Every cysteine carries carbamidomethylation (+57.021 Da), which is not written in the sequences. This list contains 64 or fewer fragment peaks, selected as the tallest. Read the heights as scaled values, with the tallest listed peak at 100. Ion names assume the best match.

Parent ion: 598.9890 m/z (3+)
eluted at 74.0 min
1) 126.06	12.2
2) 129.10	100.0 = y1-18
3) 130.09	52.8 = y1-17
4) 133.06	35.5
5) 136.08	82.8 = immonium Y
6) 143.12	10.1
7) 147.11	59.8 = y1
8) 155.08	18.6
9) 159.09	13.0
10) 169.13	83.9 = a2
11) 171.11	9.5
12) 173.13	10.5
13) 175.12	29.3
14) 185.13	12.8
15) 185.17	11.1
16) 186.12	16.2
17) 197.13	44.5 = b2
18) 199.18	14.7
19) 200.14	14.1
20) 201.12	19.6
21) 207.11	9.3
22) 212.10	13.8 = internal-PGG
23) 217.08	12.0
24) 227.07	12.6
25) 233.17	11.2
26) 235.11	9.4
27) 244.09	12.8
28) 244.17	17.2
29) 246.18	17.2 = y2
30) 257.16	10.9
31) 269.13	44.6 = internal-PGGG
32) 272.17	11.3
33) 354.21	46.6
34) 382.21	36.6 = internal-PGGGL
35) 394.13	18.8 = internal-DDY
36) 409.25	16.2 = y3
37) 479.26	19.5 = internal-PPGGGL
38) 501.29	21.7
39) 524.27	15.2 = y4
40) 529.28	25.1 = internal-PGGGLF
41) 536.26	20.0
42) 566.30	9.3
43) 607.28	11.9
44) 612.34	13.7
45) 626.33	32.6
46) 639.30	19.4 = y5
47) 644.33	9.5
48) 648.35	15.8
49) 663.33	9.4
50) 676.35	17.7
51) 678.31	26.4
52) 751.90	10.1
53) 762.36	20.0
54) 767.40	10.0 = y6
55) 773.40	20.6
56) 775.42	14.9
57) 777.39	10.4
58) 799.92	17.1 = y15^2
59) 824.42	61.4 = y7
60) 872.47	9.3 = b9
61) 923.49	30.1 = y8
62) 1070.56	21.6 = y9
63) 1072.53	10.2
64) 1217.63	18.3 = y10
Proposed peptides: {"VPPGGGLFFVGKDDYVK": "99%"}
Elemental formula: C86H127N19O23; Calculated mass: 1793.9352 Da; Precursor error: +5.5 ppm; Cleavages seen: 11 of 16; Protein match: Carboxypeptidase regulatory-like domain-containing protein (KsCSTR_22620, Q1Q3D6); Species: Kuenenia stuttgartiensis; Measured neutral mass: 1793.945 Da

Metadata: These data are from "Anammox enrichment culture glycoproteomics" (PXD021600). The study's record names Candidatus Kuenenia stuttgartensis and Candidatus Brocadia sapporoensis. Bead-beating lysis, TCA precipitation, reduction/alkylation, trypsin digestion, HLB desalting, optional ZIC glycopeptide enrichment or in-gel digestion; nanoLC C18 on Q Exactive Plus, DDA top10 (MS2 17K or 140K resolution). Sample conditions: material: enrichment culture biomass. The digestion used trypsin. These are HCD spectra.